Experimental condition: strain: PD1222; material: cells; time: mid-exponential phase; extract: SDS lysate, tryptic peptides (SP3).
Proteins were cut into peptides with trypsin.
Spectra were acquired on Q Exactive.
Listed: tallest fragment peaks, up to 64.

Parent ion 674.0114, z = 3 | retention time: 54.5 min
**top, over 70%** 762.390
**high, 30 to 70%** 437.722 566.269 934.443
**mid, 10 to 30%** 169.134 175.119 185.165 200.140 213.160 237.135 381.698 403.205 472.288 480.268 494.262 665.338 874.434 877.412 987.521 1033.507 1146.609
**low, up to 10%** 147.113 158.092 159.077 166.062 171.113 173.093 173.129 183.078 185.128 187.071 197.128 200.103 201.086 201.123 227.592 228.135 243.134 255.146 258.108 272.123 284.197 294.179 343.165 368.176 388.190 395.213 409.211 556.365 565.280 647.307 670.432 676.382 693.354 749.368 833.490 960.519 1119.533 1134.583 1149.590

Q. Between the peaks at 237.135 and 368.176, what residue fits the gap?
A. The residue mass of methionine (M) is 131.040, which matches the gap of 131.041.

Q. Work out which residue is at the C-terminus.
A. It is arginine (R).

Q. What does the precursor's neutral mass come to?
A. From (m/z − 1.00728) × 3 we get 2019.012 Da.

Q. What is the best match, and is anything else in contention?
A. VHMAHAGLGLVGDPVYGGNR
Reliability: 99%
Other contenders: none found

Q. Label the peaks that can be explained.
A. 158.092: y1-17; 169.134: internal PV-28; 171.113: internal GL; 175.119: y1; 185.165: internal LV-28; 197.128: internal PV; 213.160: internal LV; 228.135: internal GLG; 237.135: b2; 272.123: internal VGD; 284.197: internal LGL; 368.176: b3; 381.698: y7^2; 403.205: y4; 409.211: b8^2; 437.722: b9^2; 494.262: b10^2; 565.280: y11-17^2; 566.269: y5; 647.307: b6; 665.338: y6; 762.390: y7; 874.434: b9; 877.412: y8; 934.443: y9; 987.521: b10; 1033.507: y10

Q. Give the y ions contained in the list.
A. y1, y4, y5, y6, y7, y8, y9 and y10.

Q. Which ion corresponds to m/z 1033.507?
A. That peak, m/z 1033.507, is y10: the last 10 residues (VGDPVYGGNR), charge 1+.